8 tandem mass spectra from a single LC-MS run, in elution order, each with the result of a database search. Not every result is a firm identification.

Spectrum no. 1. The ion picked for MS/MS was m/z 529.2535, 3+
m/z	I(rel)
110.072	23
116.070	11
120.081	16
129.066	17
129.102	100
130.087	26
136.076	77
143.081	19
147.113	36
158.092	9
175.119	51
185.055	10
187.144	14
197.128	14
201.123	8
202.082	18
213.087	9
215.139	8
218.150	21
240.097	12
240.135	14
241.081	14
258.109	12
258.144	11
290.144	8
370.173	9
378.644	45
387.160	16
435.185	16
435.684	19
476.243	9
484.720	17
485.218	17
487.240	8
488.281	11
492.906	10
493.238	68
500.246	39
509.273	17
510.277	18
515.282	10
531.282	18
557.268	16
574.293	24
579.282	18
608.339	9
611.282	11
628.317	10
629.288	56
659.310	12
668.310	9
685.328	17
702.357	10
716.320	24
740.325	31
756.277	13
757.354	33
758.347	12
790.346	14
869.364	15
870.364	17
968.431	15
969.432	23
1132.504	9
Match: SNEKQELQELN[-17.0265]DR
Chance of being right: 0.75
Other contenders: none of these [0.25]
Assigned peaks: 158.092 y1-NH3; 175.119 y1; 185.055 b2-NH3; 202.082 b2; 290.144 y2; 370.173 y6-H2O++; 387.160 y3; 500.246 y4; 611.282 y5-H2O; 628.317 y10++; 629.288 y5; 716.320 b6; 740.325 y6-NH3; 757.354 y6

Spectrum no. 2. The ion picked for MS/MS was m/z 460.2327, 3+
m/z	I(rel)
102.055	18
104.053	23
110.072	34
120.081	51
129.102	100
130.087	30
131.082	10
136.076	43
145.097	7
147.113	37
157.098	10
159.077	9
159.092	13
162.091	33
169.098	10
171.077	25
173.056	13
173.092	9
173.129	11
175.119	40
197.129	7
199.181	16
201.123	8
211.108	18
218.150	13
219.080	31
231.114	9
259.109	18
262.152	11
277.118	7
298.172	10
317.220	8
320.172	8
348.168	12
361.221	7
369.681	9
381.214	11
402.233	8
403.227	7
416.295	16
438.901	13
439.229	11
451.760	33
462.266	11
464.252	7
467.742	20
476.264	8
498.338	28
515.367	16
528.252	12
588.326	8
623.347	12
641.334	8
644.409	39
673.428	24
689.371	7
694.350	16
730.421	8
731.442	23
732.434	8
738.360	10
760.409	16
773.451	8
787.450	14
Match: LD[-18.0106]HKFDLM[+15.9949]YAK
Chance of being right: 0.85
Other contenders: none of these [0.15]
Chemical formula: C64H95N15O17S | Cleavages seen: 8 of 10 | Residues whose order the peaks leave open: L1-D2, F5-D6
Assigned peaks: 104.053 immonium M; 110.072 immonium H; 120.081 immonium F; 129.102 y1-H2O; 130.087 y1-NH3; 136.076 immonium Y; 147.113 y1; 201.123 y2-NH3; 211.108 b2; 218.150 y2; 320.172 a3; 348.168 b3; 369.681 b6++; 381.214 y3; 438.901 p-CH4SO+++; 464.252 y4-CH4SO; 476.264 b4; 528.252 y4; 641.334 y5; 738.360 b6

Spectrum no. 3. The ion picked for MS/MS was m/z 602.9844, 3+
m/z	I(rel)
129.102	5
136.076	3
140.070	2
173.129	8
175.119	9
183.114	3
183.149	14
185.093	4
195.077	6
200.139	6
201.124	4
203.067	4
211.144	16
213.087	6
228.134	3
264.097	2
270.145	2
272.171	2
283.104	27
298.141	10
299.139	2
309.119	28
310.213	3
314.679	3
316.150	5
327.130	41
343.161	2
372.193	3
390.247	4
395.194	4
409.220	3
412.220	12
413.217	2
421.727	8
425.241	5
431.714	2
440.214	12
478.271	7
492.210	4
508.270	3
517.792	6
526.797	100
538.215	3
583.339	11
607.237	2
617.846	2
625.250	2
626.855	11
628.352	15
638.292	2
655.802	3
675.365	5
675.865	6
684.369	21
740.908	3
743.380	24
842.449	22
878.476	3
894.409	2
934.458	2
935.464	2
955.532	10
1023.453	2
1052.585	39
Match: E[-18.0106]TNLDSLPLVDTHSKR
Chance of being right: 0.55
Other contenders: ET[-18.0106]NLDSLPLVDTHSKR [0.35]
Positional isomers that this scan does not fully resolve.
Assigned peaks under the best match: 173.129 int(SL-CO); 175.119 y1; 183.114 int(SL-H2O); 183.149 int(LP-CO); 185.093 a2; 195.077 b2-H2O; 200.139 int(NL-CO); 201.124 int(SL); 203.067 int(DS); 211.144 int(LP); 213.087 b2; 228.134 int(NL); 298.141 int(LDS-H2O); 309.119 b3-H2O; 310.213 int(PLV); 314.679 y5++; 316.150 int(LDS); 327.130 b3; 343.161 int(NLD); 372.193 y6++; 390.247 y3; 412.220 a4; 413.217 y7-NH3++; 421.727 y7++; 425.241 int(PLVD); 440.214 b4; 478.271 y8++; 517.792 y9-H2O++; 526.797 y9++; 538.215 b5-NH3; 583.339 y10++; 617.846 y11-H2O++; 625.250 b6-NH3; 626.855 y11++; 628.352 y5; 675.365 y12-H2O++; 675.865 y12-H2O++ isotope; 684.369 y12++; 740.908 y13++; 743.380 y6; 842.449 y7; 955.532 y8; 1052.585 y9

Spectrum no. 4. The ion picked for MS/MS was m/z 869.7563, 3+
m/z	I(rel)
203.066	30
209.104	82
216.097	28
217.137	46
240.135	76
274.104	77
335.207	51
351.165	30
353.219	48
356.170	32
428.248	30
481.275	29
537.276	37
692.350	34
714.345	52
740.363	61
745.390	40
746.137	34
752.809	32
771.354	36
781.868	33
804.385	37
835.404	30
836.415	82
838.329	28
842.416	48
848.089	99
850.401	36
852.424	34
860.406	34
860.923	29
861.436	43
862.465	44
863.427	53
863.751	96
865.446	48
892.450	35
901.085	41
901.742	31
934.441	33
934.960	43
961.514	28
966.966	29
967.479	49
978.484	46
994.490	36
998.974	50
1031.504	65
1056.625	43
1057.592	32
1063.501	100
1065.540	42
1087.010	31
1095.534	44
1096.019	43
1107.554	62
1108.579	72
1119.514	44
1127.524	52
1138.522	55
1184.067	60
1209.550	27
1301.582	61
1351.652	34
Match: no reliable match

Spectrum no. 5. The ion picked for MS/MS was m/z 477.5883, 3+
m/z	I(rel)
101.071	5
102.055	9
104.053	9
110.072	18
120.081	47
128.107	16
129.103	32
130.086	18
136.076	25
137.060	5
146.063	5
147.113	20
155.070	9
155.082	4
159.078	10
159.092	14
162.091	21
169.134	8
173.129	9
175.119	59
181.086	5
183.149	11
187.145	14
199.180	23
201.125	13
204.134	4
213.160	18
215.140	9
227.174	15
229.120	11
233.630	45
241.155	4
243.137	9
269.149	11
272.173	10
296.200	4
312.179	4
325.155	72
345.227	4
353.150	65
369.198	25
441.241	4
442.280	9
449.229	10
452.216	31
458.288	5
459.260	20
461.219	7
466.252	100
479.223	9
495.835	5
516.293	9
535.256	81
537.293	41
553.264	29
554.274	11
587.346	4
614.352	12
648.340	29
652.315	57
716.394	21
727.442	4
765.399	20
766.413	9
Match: [+26.0157]-YYVTIIDAPGHR
Chance of being right: 0.90
Cleavages seen: 10 of 11 | Residues whose order the peaks leave open: Y1-Y2
Assigned peaks: 110.072 immonium H; 136.076 immonium Y; 155.082 int(PG); 162.091 a1; 173.129 int(VT-CO); 175.119 y1; 187.145 int(TI-CO); 199.180 int(II-CO); 201.125 int(VT); 215.140 int(TI); 227.174 int(II); 229.120 int(ID); 233.630 y4++; 269.149 y5++; 312.179 y2; 325.155 a2; 353.150 b2; 369.198 y3; 449.229 y4-NH3; 452.216 b3; 466.252 y4; 535.256 b4-H2O; 537.293 y5; 553.264 b4; 648.340 b5-H2O; 652.315 y6; 765.399 y7

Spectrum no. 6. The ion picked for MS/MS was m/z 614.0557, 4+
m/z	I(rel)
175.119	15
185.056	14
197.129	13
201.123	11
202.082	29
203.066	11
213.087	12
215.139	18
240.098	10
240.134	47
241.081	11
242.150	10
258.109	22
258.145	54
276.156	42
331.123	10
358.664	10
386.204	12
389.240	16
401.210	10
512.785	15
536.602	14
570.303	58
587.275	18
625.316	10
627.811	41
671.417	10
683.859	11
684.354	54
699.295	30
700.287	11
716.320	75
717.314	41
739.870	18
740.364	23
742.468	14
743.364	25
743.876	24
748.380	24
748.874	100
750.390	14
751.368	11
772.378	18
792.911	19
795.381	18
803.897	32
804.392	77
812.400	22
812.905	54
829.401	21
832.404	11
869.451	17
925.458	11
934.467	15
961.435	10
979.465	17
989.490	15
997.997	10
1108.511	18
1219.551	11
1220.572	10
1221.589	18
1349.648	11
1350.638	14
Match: SNEKQELQELN[+0.9840]DRFANFIEK
Chance of being right: 0.98
Chemical formula: C106H165N29O38 | Cleavages seen: 13 of 19 | Residues whose order the peaks leave open: S1-N2, R13-F17, E19-K20
Assigned peaks: 185.056 b2-NH3; 202.082 b2; 240.098 int(QE-H2O); 242.150 int(LQ); 258.109 int(QE); 258.145 y2-H2O; 276.156 y2; 331.123 b3; 358.664 b6++; 386.204 int(EKQ); 389.240 y3; 512.785 y8++; 570.303 y9++; 587.275 b5; 627.811 y10++; 684.354 y11++; 699.295 b6-NH3; 716.320 b6; 739.870 y12-H2O++; 740.364 y12-NH3++; 748.874 y12++; 751.368 y18+++; 803.897 y13-H2O++; 804.392 y13-NH3++; 812.905 y13++; 829.401 b7; 869.451 y14++; 925.458 y15-NH3++; 989.490 y16-NH3++; 997.997 y16++

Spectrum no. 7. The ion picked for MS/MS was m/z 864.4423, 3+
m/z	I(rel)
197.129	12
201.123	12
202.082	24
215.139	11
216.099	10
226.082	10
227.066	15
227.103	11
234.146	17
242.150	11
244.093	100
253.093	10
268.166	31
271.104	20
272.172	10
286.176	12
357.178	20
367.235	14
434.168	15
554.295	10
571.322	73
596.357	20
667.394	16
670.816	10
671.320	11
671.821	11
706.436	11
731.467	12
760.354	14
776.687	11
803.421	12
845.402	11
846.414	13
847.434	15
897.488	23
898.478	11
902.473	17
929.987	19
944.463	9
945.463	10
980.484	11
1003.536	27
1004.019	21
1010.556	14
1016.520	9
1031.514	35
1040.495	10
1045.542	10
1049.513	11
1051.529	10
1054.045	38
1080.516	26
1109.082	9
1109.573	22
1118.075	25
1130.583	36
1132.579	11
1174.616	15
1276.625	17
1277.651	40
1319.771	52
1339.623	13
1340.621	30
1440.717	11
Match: DQLQTFSEEH[+57.0215]PVLLTEAPLNPR
Chance of being right: 0.65
Other contenders: DQLQTFSEE[+57.0215]HPVLLTEAPLNPR [0.05]; DQLQTFSE[+57.0215]EHPVLLTEAPLNPR [0.05]; none of these [0.25]
Positional isomers that this scan does not fully resolve.
Assigned peaks under the best match: 216.099 a2; 226.082 b2-H2O; 227.066 b2-NH3; 244.093 b2; 272.172 y2; 357.178 b3; 596.357 y5; 667.394 y6; 897.488 y8; 929.987 y16++; 1010.556 y9; 1045.542 y18-NH3++; 1054.045 y18++; 1118.075 y19++; 1174.616 y20++; 1319.771 y12

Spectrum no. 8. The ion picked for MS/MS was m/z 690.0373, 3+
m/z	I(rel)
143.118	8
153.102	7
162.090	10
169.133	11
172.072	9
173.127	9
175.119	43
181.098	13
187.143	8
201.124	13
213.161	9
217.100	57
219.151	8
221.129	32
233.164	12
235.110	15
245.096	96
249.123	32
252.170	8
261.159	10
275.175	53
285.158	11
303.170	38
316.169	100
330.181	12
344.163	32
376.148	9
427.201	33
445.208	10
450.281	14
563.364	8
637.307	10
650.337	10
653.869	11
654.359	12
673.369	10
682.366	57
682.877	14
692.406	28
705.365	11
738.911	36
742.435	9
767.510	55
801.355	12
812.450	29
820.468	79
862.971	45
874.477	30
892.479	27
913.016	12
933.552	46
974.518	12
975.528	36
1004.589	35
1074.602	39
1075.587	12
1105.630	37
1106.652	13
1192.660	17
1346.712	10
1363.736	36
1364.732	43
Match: [+26.0157]-M[+15.9949]AVTFIGNSTAIQELFKR
Chance of being right: 0.80
Other contenders: none of these [0.20]
Assigned peaks: 172.072 int(GN); 173.127 int(VT-CO); 175.119 y1; 181.098 b2-CH4SO; 201.124 int(VT); 217.100 a2; 221.129 int(TF-CO); 233.164 int(FI-CO); 245.096 b2; 249.123 int(TF); 261.159 int(FI); 285.158 int(IGN); 316.169 a3; 344.163 b3; 427.201 b4-H2O; 445.208 b4; 450.281 y3; 563.364 y4; 653.869 y11++; 673.369 y12-H2O++; 682.366 y12++; 692.406 y5; 705.365 b6; 738.911 y13++; 812.450 y14++; 820.468 y6; 862.971 y15++; 933.552 y7; 1004.589 y8; 1105.630 y9; 1192.660 y10; 1346.712 y12-NH3; 1363.736 y12; 1364.732 y12 isotope

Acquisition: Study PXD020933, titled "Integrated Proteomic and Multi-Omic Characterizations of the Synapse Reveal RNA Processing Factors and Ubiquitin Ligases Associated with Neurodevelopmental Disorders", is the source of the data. Species listed for the study: Homo sapiens and Mus musculus. The study maps the composition of the excitatory synapse by proteomics of postsynaptic density (PSD) preparations from human iPSC-derived induced neurons and third-trimester fetal human cortex. It also maps the interactors of the neurodevelopmental disorder proteins CUL3 and DDX3X by immunoprecipitation from adult mouse cortex, with IgG as control. Sample details: strain: hiPSC-derived induced neurons; material: induced neurons; time: 3 weeks; extract: postsynaptic density fraction. The protease here was trypsin. Tandem mass spectra were obtained on Q Exactive by means of HCD fragmentation.